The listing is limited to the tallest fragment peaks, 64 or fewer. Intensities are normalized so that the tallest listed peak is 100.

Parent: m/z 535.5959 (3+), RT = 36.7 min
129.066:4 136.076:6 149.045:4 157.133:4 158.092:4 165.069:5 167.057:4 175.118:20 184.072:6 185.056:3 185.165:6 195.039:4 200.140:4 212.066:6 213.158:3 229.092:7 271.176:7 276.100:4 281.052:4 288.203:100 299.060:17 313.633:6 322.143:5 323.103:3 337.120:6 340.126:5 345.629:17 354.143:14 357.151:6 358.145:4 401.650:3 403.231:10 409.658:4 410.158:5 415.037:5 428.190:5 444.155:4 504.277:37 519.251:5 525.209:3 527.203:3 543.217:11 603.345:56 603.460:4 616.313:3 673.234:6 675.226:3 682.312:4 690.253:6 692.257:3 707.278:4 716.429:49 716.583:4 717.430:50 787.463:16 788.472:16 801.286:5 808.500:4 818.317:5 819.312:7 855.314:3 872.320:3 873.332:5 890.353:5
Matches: {"NNQAN(+0.98)M(+15.99)QALVTDLR": "99%"}
Formula: C64H109N21O25S
Precursor error: +2.1 ppm
Intensity explained: 62%
Bonds covered: 12 of 13
Species: Legionella pneumophila
Identified fragments: y2 (288.20), y5 (603.35), y6 (716.43), y4 (504.28), y1 (175.12), y7 (787.46), y7 M+1 (788.47), b5 (543.22), y3 (403.23), b2 (229.09), y2-NH3 (271.18), b6 (690.25), LV-CO internal (185.17), b3 (357.15), b6-NH3 (673.23), b2-NH3 (212.07), b4 (428.19), b7 (818.32), b3-NH3 (340.13), b7-NH3 (801.29), M(+15.99)Q internal (276.10), y1-NH3 (158.09), b5-H2O (525.21), LV internal (213.16), y11-NH3++ (616.31), b8-NH3 (872.32)

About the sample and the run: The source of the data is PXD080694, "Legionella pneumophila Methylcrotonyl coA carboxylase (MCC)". Species in the dataset: Legionella pneumophila subsp. pneumophila and Legionella pneumophila subsp. pneumophila str. Philadelphia 1. Conditions of this sample: strain: Philadelphia 1 (ATCC 33152); extract: StrepXT affinity purification, SDS-PAGE gel band. Protein cleavage by trypsin. The measurements were made on Orbitrap Exploris 240.